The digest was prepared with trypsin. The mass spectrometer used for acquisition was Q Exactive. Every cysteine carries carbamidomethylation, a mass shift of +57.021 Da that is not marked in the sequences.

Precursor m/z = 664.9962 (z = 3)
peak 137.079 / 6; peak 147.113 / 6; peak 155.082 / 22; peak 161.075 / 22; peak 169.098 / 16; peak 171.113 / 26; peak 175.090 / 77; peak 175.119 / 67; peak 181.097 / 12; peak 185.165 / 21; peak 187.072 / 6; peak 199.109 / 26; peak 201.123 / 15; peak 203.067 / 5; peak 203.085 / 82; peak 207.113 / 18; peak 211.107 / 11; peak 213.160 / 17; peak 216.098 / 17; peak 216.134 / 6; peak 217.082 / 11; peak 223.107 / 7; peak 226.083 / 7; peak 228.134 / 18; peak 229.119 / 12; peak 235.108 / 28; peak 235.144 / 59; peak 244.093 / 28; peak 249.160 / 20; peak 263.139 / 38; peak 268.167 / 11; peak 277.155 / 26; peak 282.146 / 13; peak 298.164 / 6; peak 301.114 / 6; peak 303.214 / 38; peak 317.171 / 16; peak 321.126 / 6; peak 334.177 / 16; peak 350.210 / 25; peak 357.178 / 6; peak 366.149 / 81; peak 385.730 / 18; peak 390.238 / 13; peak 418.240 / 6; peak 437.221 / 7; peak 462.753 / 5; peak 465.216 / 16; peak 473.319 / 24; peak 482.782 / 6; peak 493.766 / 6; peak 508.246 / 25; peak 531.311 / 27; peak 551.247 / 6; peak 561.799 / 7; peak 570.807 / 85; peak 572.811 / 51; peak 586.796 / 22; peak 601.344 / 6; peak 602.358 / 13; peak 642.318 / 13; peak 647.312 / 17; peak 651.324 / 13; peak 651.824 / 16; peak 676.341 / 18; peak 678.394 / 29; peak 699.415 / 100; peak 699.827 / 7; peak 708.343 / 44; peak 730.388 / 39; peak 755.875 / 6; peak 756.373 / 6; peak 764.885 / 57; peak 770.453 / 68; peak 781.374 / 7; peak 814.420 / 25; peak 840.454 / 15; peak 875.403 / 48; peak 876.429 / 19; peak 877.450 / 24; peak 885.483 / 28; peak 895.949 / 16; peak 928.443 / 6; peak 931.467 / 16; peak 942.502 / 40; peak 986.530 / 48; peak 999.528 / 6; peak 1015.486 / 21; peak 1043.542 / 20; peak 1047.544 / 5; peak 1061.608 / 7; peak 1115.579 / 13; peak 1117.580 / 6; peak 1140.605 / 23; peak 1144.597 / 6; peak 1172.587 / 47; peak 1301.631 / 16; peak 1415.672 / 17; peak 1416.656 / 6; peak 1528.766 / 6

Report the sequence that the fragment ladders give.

With m/z 664.9962 and charge 3+, the precursor has a neutral mass of 1991.967 Da.

y series read C-terminus first; origin at water plus a proton (19.018):
y1 175.119: +156.101 = R
y2 303.214: +128.095 = K
y4 473.319: +170.105 = perhaps A + V, or G + L/I (order unknown)
y5 602.358: +129.039 = E
y6 699.415: +97.057 = P
y7 770.453: +71.038 = A
y8 885.483: +115.030 = D
y9 986.530: +101.047 = T
y10 1115.579: +129.049 = E
y11 1172.587: +57.008 = G
y12 1301.631: +129.044 = E
y13 1415.672: +114.041 = N
y14 1528.766: +113.094 = L/I
Subtracting the last y ion from MH+: 464.21 = a gap that this step does not resolve

b series from the N-terminal end, starting value H+ (1.007):
b2 203.085: +202.078 = perhaps A + M, or D + S, or T + T (order unknown)
b3 366.149: +163.064 = Y
b4 465.216: +99.067 = V

Reading, N- to C-terminus: <202.078>YVLNEGETDAPE<170.105>KR (unresolved stretches are given as masses). L stands for leucine or isoleucine, which have the same mass.

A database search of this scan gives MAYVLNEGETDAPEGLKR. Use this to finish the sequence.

Gap 202.078 -> MA (202.078)
Gap 170.105 -> GL (170.106)
The whole peptide comes to 1991.962 Da, against 1991.967 measured.

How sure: 99%
Matched peaks: int AP (169.098), int GL (171.113), a2 (175.090), y1 (175.119), int VL-CO (185.165), int EG (187.072), b2 (203.085), int AY-CO (207.113), int VL (213.160), int NE-CO (216.098), int TD (217.082), int NE-H2O (226.083), int LN (228.134), int AY (235.108), int YV-CO (235.144), int NE (244.093), int YV (263.139), int NEG (301.114), y2 (303.214), int AYV (334.177), y6++ (350.210), int LNE (357.178), b3 (366.149), y7++ (385.730), a4 (437.221), b4 (465.216), y4 (473.319), y9++ (493.766), y11++ (586.796), y5 (602.358), y12-H2O++ (642.318), y12++ (651.324), y12++ 13C (651.824), y6 (699.415), y13-NH3++ (699.827), y13++ (708.343), y14-H2O++ (755.875), y14-NH3++ (756.373), y14++ (764.885), y7 (770.453), y15++ (814.420), y8 (885.483), y16++ (895.949), y17++ (931.467), y9 (986.530), y10 (1115.579), y11 (1172.587), y12 (1301.631), y13 (1415.672), y14 (1528.766)
Probably co-isolated: RTFPVEVTSTPMTGANER, 3+, precursor 665.00. Ions: b5 (601.344), y6 (647.312), b6 (730.388), y8 (875.403)